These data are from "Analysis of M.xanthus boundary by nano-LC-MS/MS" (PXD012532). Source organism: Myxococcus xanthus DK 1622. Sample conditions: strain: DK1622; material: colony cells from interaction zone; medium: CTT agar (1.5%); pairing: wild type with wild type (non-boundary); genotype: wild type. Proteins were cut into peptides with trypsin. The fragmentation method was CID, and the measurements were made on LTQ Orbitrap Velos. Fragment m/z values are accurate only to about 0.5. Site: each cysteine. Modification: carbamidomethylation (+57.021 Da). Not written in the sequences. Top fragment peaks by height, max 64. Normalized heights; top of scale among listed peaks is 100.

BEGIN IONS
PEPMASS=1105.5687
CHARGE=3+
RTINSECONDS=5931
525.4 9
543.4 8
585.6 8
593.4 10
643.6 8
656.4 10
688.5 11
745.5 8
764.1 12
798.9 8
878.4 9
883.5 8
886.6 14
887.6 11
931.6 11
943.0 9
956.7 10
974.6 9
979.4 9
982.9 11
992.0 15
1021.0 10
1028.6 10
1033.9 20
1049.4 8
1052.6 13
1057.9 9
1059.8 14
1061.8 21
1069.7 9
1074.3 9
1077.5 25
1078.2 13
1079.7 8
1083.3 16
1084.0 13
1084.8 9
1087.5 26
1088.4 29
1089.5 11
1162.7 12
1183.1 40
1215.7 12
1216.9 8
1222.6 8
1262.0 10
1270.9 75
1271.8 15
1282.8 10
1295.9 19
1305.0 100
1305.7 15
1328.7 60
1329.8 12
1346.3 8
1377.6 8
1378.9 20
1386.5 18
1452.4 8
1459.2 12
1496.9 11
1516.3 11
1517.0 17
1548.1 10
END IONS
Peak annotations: none made
Putative peptide: no confident match